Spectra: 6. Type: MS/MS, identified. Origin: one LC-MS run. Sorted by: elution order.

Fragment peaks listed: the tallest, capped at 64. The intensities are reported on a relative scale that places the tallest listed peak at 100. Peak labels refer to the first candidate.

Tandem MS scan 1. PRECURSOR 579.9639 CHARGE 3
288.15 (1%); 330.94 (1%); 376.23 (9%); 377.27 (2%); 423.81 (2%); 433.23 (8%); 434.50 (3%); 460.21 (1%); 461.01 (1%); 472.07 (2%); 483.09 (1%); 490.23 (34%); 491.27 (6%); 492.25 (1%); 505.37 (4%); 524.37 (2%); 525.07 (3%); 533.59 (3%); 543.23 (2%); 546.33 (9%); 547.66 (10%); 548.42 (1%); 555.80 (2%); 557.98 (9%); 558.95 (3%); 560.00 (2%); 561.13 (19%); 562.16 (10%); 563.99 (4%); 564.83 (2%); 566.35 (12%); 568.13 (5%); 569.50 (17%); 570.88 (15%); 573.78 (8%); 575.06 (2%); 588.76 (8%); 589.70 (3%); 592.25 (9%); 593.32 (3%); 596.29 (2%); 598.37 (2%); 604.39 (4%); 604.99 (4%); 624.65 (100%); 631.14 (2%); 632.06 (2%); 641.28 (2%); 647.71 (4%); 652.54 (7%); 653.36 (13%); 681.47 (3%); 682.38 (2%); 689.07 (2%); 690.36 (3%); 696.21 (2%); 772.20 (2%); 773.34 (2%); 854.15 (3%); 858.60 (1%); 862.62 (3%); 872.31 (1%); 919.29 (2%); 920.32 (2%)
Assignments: 376.23 is y1+ +K[TMT6plex]; 433.23 is y2+ +G; 490.23 is y3+ +G; 547.66 is y8++; 596.29 is y9++ +P; 546.33 is b3+ +[TMT6plex]-GVC[Carbamidomethyl]; 588.76 is b8++; 624.65 is b9++ +A; 377.27 is y1+ iso1; 491.27 is y3+ iso1
Best candidate: [TMT6plex]-GVC[Carbamidomethyl]PEM[Oxidation]EQAGGK[TMT6plex] picked at isotope +1
Certainty: almost certain, 99%
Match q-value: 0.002; Order not fixed by the main ion series: G1-C3, E5-Q8

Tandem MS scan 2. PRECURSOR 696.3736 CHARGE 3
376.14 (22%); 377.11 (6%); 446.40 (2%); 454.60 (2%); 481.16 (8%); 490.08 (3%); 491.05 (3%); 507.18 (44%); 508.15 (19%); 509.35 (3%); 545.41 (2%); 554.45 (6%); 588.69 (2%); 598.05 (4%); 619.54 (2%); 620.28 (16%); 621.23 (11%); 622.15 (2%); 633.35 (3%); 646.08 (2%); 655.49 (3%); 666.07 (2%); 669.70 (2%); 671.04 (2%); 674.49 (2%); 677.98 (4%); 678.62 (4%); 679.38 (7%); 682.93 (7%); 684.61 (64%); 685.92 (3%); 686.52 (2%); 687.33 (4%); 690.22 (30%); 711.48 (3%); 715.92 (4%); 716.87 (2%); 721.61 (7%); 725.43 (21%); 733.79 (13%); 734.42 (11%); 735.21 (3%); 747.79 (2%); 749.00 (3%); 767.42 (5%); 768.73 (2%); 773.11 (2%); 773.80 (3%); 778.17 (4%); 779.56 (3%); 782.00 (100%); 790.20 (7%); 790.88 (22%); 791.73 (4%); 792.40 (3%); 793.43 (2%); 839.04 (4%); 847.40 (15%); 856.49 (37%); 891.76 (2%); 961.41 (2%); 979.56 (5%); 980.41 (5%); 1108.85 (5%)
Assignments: 376.14 is y1+ +K[TMT6plex]; 507.18 is y2+ +M; 620.28 is y3+ +L; 979.56 is y7+; 633.35 is y10++ +SAQ; 733.79 is y12++ +SN; 980.41 is b7+; 734.42 is b12++; 856.49 is b14++ +LM; 961.41 is y7-H2O+; 481.16 is y7-H2O++; 782.00 is b13-H2O++; 847.40 is b14-H2O++; 690.22 is y11++ or b4-H2O+; 725.43 is b12-H2O++ or y12-NH3++; 790.88 is b13++ or y13++; 377.11 is y1+ iso1
Best candidate: [TMT6plex]-N[Deamidated]YISNSAQSNGTLMK[TMT6plex]
Certainty: highly likely, 90%
Order not fixed by the main ion series: N1-I3, S4-N5, S6-A7, S9-T12

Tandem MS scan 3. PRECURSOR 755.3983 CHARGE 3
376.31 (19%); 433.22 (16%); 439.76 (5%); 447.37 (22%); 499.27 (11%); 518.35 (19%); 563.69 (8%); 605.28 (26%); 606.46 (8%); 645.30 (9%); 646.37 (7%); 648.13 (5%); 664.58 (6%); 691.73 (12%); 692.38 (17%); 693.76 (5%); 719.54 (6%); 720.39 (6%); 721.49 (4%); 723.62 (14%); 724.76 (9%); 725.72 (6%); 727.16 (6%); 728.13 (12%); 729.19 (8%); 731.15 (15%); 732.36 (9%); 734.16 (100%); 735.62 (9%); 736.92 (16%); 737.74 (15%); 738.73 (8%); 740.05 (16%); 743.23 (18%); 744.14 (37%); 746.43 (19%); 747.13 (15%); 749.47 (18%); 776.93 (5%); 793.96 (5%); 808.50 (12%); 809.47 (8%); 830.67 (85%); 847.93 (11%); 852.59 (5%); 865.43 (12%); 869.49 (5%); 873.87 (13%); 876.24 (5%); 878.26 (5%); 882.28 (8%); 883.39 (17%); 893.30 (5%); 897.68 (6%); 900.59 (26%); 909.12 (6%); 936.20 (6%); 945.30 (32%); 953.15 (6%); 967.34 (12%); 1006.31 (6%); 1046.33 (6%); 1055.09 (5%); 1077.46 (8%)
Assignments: 376.31 is y1+ +K[TMT6plex]; 447.37 is y2+ +A; 518.35 is y3+ +A; 605.28 is y4+ +S; 645.30 is b5+; 808.50 is b6+ +Y; 830.67 is b14++; 873.87 is b15++ +S; 945.30 is b17++ +AA; 740.05 is b13-H2O++; 900.59 is b16-H2O++; 606.46 is y4+ iso1; 809.47 is b6+ iso1
Best candidate: [TMT6plex]-SASGIYGNFGQANYSAAK[TMT6plex]
Certainty: almost certain, 99%
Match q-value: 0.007; Order not fixed by the main ion series: S1-I5, G7-Y14

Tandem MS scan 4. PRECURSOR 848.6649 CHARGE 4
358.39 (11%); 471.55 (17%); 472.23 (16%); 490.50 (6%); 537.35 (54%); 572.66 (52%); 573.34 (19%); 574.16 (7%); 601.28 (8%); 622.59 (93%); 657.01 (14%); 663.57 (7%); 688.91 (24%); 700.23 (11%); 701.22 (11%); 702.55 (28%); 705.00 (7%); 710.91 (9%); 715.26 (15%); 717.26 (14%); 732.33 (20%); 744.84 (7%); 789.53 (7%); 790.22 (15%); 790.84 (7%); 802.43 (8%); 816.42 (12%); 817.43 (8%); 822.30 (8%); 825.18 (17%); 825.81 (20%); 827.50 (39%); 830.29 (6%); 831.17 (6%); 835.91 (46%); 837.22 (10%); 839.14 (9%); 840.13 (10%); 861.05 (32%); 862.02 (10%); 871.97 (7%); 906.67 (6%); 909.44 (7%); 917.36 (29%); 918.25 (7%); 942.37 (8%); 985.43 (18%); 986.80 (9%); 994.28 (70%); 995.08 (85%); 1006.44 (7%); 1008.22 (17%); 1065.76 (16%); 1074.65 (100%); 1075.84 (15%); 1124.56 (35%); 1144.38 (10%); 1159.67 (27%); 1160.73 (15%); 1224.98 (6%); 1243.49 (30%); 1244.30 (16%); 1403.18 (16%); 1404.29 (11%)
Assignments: 490.50 is y2+ +NK[TMT6plex]; 715.26 is y4+ +PQ; 802.43 is y5+ +S; 688.91 is y11++; 732.33 is y12++ +S; 790.22 is y13++ +D; 825.81 is y14++ +A; 861.05 is y15++ +A; 994.28 is y18++ +PGI; 1074.65 is y19++ +C[Carbamidomethyl]; 1159.67 is y21++ +AV; 1224.98 is y22++ +M; 601.28 is b4+; 700.23 is b5+ +V; 942.37 is b7+ +NQ; 537.35 is b8++ +M; 1144.38 is b9+ +A; 1243.49 is b10+ +V; 622.59 is b10++; 702.55 is b11++ +C[Carbamidomethyl]; 835.91 is b14++ +PGI; 1008.22 is b18++; 816.42 is y14-H2O++; 358.39 is y4++ or y1-H2O+; 917.36 is y6+ or y16++; 1244.30 is b10+ iso1
Best candidate: [TMT6plex]-NADAVNQMAVC[Carbamidomethyl]PGIAADSPSSTSDSPQNK[TMT6plex] picked at isotope +1
Certainty: almost certain, 99%
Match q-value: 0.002; Organism: Mus musculus; Order not fixed by the main ion series: N1-A4, N6-Q7, P12-I14, P19-D24, P26-Q27, N28-K29

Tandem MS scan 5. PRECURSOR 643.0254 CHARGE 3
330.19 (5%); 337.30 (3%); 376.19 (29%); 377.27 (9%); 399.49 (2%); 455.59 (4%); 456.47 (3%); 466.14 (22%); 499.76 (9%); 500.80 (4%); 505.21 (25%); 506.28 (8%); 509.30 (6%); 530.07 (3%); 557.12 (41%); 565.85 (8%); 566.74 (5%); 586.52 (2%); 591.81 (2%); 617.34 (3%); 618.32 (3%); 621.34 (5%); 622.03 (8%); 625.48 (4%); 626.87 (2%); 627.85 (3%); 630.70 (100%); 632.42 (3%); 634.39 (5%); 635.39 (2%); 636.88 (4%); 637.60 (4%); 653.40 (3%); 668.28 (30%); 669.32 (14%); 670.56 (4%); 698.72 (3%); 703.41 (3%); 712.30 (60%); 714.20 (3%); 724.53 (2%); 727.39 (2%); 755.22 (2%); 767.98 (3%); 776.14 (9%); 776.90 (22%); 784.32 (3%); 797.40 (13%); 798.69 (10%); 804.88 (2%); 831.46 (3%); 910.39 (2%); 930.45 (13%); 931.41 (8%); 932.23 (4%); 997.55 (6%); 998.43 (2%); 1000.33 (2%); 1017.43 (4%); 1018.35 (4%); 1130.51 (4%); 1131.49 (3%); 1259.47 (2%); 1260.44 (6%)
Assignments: 376.19 is y1+ +K[TMT6plex]; 505.21 is y2+ +E; 668.28 is y3+ +Y; 797.40 is y4+ +E; 910.39 is y5+ +L; 997.55 is y6+ +S; 499.76 is y6++; 831.46 is b5+; 930.45 is b6+ +V; 466.14 is b6++; 1017.43 is b7+ +S; 509.30 is b7++; 1130.51 is b8+ +L; 565.85 is b8++; 630.70 is b9++ +E; 712.30 is b10++ +Y; 776.90 is b11++ +E; 557.12 is b8-H2O++ or b3+; 377.27 is y1+ iso1; 506.28 is y2+ iso1; 669.32 is y3+ iso1; 931.41 is b6+ iso1; 998.43 is y6+ iso1; 1131.49 is b8+ iso1
Best candidate: [TMT6plex]-ILTC[Carbamidomethyl]NVSLEYEK[TMT6plex]
Certainty: almost certain, 99%
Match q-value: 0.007; Order not fixed by the main ion series: I1-N5

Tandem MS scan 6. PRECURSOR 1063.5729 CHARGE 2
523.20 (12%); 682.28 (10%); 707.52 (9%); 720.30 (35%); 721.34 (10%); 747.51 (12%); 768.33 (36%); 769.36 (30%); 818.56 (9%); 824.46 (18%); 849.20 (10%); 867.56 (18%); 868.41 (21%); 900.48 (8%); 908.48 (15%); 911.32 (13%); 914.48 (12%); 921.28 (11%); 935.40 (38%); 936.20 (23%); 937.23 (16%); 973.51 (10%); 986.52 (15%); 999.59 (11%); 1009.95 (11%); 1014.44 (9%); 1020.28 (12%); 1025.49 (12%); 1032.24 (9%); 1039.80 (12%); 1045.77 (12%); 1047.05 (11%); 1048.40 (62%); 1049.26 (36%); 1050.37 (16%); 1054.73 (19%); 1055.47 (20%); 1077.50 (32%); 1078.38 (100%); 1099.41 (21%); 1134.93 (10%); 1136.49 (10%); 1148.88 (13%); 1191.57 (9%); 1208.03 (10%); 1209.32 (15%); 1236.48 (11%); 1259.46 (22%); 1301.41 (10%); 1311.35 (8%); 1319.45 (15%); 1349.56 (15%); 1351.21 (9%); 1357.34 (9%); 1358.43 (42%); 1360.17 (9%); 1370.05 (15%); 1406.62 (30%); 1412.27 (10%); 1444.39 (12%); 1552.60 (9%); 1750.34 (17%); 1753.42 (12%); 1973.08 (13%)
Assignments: 523.20 is y2+ +FK[TMT6plex]; 768.33 is y5+ +SSA; 867.56 is y6+ +V; 1077.50 is y8+ +PL; 720.30 is b5+; 935.40 is b7+ +SQ; 1048.40 is b8+ +L; 721.34 is b5+ iso1; 936.20 is b7+ iso1; 1049.26 is b8+ iso1
Best candidate: [TMT6plex]-GSC[Carbamidomethyl]GESQLPLVSSAFK[TMT6plex] picked at isotope +1
Certainty: almost certain, 98%
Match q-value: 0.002; Organism: Mus musculus; Order not fixed by the main ion series: G1-E5, S6-Q7, P9-L10, S12-A14, F15-K16

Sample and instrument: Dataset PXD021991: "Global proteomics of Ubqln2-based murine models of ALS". Organisms in this study: Homo sapiens and Mus musculus. Recorded for this sample: material: hippocampus; tmt channels: Ubqln2 knockout and wild type littermates mixed; method: TMT10-plex SPS-MS3, Orbitrap Fusion; fraction: 12. The digest was prepared with trypsin. Fragmented by CID. Fragment masses are of low resolution, good to about 0.5 m/z.